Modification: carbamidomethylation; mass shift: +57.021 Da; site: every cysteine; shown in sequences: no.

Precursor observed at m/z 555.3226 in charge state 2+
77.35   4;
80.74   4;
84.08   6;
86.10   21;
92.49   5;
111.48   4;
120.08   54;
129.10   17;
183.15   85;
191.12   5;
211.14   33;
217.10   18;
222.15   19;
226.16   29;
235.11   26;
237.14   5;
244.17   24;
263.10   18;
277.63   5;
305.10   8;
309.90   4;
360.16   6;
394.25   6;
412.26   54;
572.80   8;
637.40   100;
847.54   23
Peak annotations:
m/z 84.08: Imm-K-NH3
m/z 86.10: Imm-L/I
m/z 120.08: Imm-F
m/z 129.10: y1-H2O
m/z 183.15: internal PL-CO
m/z 211.14: internal PL
m/z 226.16: y2-H2O
m/z 235.11: a2
m/z 244.17: y2
m/z 263.10: b2
m/z 360.16: b3
m/z 394.25: y4-H2O
m/z 412.26: y4
m/z 637.40: y6
m/z 847.54: y8
First choice: FDPLPKPAPK [99%]
Formula: C54H84N12O13; Precursor error: +2.3 ppm; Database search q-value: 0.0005; Source protein: Clustered mitochondria protein homolog (CLU1, A0A8S8ZTN5); Taxon: Sordaria macrospora; Precursor neutral mass: 1108.631 Da

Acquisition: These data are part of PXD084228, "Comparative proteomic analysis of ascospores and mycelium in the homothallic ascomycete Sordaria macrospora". The material is from Sordaria macrospora. Mycelium (liquid SWG, 4 days) or ascospores (solid SWG, 9-12 days) ground in liquid nitrogen, lysed; 12% SDS-PAGE lanes cut into 6 slices, in-gel digestion, C18 STAGE tips; nanoLC C18 on Q Exactive HF, data-dependent top-10 HCD. Sample conditions: genotype: wild type; medium: SWG medium. The protease used was trypsin. The spectra come from Q Exactive HF, and fragmentation was by HCD.